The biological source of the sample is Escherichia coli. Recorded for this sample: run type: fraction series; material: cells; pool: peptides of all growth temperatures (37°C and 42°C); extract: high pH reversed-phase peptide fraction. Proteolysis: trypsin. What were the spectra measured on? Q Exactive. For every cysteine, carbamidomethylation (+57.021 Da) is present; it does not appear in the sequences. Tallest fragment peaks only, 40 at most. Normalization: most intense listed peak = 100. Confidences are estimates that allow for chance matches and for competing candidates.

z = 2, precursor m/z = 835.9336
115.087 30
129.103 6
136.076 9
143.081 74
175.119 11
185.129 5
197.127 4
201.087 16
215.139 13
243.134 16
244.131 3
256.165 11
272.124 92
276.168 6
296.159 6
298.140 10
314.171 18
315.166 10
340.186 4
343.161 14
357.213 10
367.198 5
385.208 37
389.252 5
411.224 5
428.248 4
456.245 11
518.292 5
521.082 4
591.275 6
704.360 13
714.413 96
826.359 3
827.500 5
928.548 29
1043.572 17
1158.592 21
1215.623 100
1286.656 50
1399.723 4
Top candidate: AAELAGN[Deamidated]DTIPVEITR (0.99)
Theoretical neutral mass: 1669.8523 Da; Bond coverage: 13 of 15; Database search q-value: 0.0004; Source protein: Protein HemY (hemY, P0ACB9); Protein's organism: Escherichia coli; Neutral mass: 1669.853 Da; Order not fixed by the main ion series: P11-V12
Fragment annotation: {"115.087": "a2", "143.081": "b2", "175.119": "y1", "185.129": "int(LA)", "197.127": "int(PV)", "201.087": "int(AE)", "215.139": "int(TI)", "243.134": "int(EL)", "244.131": "a3", "272.124": "b3", "276.168": "y2", "296.159": "int(AEL-H2O)", "314.171": "int(AEL)", "357.213": "a4", "367.198": "b4-H2O", "385.208": "b4", "389.252": "y3", "428.248": "a5", "456.245": "b5", "518.292": "y4", "714.413": "y6", "826.359": "b9-H2O", "827.500": "y7", "928.548": "y8", "1043.572": "y9", "1158.592": "y10", "1215.623": "y11", "1286.656": "y12"}